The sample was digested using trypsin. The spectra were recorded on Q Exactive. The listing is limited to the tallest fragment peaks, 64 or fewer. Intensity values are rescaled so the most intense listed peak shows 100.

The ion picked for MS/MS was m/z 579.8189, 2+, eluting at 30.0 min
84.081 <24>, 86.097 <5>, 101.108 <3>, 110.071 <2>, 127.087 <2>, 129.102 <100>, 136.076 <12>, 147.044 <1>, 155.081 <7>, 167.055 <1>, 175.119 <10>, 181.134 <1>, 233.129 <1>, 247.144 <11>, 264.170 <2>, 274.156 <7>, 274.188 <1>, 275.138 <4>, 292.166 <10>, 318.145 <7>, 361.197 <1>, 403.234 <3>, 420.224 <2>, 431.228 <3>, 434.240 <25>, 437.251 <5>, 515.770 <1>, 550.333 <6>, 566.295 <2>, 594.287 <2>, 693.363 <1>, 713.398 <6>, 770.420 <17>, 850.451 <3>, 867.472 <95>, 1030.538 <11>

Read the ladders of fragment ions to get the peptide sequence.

The precursor sits at m/z 579.8189 with charge 2+, so the neutral mass is 1157.623 Da.

The y-ion series, read from the C-terminus, with a start of 19.018 (water plus a proton):
y1 175.119: +156.101 = R
y2 274.188: +99.069 = V
y3 437.251: +163.063 = Y
y4 550.333: +113.082 = L/I
y5 713.398: +163.065 = Y
y6 770.420: +57.022 = G
y7 867.472: +97.052 = P
y8 1030.538: +163.066 = Y
Remaining mass between the last y ion and MH+: 128.09 = K

The peptide comes out as KYPGYIYVR, calculated mass 1157.623 Da. The ladders do not distinguish L from I.

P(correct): 0.99
Matched peaks: y1 (175.119), y2 (274.188), y3 (437.251), y4 (550.333), y5 (713.398), y6 (770.420), y7 (867.472), y7 2+ (434.240), y8 (1030.538), y8 2+ (515.770), b2 (292.166), y3-NH3 (420.224), y7-NH3 (850.451), b2-H2O (274.156), b2-NH3 (275.138), a1 (101.108), a2 (264.170), internal PG-CO (127.087), internal PG (155.081), internal YPG (318.145), internal PGYI (431.228), internal PGYIYV (693.363), Imm-K-NH3 (84.081), Imm-L/I (86.097), Imm-Y (136.076)